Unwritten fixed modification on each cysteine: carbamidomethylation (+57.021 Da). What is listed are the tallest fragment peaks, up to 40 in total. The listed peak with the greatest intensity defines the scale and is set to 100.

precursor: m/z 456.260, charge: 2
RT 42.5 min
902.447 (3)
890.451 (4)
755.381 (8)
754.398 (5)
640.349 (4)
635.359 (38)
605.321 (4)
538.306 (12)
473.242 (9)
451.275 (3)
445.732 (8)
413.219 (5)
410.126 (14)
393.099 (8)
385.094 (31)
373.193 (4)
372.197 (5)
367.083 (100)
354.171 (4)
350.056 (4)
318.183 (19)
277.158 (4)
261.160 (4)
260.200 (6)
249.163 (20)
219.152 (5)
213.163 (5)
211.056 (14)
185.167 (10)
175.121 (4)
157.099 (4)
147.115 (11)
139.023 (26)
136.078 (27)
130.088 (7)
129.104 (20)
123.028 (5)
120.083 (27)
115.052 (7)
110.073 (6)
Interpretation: LYPSLYR
Confidence: fairly high, 95%
Alternative assignments: n/a
Molecular formula: C44H66N10O11
Cleavages seen: 4 of 6
Observed mass: 910.505 Da
Labelled peaks: 175.121 y1 | 451.275 y3 | 538.306 y4 | 635.359 y5 | 318.183 y5++ | 277.158 b2 | 249.163 a2 | 136.078 immonium Y

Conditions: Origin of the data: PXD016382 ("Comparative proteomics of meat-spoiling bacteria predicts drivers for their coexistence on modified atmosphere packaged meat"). Conditions of this sample: material: bacterial cells; medium: meat simulation medium; time: exponential growth phase. Digested with trypsin. Spectra were acquired by HCD fragmentation; the instrument was Q Exactive HF-X.